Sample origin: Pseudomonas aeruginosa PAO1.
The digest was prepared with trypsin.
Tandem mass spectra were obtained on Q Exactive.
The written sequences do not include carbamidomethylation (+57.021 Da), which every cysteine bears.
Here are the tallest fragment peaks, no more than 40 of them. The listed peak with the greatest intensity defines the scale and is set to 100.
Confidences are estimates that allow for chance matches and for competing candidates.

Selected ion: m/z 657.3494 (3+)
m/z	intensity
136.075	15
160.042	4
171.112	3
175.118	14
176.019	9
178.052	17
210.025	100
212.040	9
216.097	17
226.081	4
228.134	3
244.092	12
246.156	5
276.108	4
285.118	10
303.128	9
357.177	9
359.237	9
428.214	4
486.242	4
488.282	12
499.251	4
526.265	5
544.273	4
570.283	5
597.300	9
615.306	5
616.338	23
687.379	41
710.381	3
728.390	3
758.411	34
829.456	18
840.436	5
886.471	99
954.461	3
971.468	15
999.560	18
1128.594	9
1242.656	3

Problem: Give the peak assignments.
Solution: 886.47 [y9], 687.38 [y6], 758.41 [y7], 616.34 [y5], 829.46 [y8], 999.56 [y10], 216.10 [b2], 971.47 [b10], 175.12 [y1], 488.28 [y4], 244.09 [int(NE)], 285.12 [b3-H2O], 1128.59 [y11], 357.18 [int(INE)], 597.30 [b7-H2O], 303.13 [b3], 359.24 [y3], 246.16 [y2], 615.31 [b7], 526.27 [b6-H2O], 226.08 [int(NE-H2O)], 428.21 [int(AINE)], 544.27 [b6], 228.13 [int(IN)], 710.38 [b8-H2O], 1242.66 [y12], 171.11 [int(VA)], 954.46 [b10-NH3], 728.39 [b8]

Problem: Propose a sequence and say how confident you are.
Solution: TNSVAAAINELGAAAQEIAR, 0.99